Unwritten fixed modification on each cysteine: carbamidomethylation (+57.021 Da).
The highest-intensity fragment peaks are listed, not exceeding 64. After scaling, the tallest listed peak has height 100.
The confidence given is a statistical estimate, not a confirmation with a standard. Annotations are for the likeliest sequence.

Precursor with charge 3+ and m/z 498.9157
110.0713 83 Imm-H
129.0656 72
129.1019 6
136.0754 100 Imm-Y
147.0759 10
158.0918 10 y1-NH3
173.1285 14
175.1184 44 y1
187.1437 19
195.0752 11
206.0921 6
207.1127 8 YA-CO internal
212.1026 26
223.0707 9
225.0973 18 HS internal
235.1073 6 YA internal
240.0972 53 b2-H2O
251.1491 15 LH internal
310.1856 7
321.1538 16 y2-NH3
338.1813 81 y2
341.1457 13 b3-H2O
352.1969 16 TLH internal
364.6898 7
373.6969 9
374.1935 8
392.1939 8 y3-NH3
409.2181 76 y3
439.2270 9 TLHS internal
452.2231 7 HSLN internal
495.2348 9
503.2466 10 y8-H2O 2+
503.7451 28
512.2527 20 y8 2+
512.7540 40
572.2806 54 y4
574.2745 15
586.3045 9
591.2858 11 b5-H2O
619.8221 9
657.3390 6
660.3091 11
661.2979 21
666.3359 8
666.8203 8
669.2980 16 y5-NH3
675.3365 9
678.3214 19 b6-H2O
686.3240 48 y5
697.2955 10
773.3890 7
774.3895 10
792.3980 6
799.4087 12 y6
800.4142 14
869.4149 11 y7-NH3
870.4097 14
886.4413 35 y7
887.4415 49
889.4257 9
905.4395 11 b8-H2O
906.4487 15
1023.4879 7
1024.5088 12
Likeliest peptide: EQTLHSLNYAYR - near certain, 99%
Modifications: none; Calculated mass: 1493.7263 Da; Precursor error: -0.7 ppm; Intensity explained: 61%; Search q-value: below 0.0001; Protein match: Large ribosomal subunit protein bL20 (rplT, A0A9R0UBF7); Residues whose order the peaks leave open: E1-L4

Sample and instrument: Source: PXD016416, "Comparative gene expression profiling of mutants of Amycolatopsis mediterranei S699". Species: Amycolatopsis mediterranei S699. Sample conditions: material: cells. The proteins underwent trypsin digestion. The instrument in this experiment was Q Exactive.